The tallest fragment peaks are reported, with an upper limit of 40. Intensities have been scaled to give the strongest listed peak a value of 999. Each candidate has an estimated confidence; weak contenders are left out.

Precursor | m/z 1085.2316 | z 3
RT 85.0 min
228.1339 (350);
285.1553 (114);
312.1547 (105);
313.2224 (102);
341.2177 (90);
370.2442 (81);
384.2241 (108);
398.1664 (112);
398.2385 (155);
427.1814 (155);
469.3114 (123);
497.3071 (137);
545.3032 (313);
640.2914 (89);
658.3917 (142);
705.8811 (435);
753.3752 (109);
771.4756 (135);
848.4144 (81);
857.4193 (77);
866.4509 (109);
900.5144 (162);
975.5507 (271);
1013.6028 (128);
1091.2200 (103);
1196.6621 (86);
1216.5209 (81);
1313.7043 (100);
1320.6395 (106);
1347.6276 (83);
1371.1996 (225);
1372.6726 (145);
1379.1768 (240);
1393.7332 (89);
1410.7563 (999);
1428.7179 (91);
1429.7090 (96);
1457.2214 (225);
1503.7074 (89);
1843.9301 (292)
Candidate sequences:
  AGVIGVSEDVIRGDC[Propionamide]STLPGNELELIAQQAK, 0.35
  none of these, 0.65
Labelled peaks: 228.1339 b3 | 313.2224 a4 | 341.2177 b4 | 370.2442 a5 | 398.1664 internal PGNE | 398.2385 b5 | 469.3114 a6 | 497.3071 b6 | 545.3032 y5 | 640.2914 internal PGNELE | 658.3917 y6 | 705.8811 y13(2+) | 771.4756 y7 | 900.5144 y8 | 1013.6028 y9 | 1196.6621 b12 | 1313.7043 y12 | 1379.1768 y25(2+) | 1393.7332 y13-NH3 | 1410.7563 y13 | 1428.7179 y26(2+) | 1457.2214 y27(2+) | 1843.9301 b18

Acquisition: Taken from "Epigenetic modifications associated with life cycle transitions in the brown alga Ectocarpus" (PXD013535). The specimen is from Ectocarpus siliculosus. Sample details: strain: Ec32; material: histones from isolated nuclei; extract: acid-extracted histones, SDS-PAGE gel band, protease digest. Protein digestion was performed with trypsin. Measured on Q Exactive HF-X (HCD).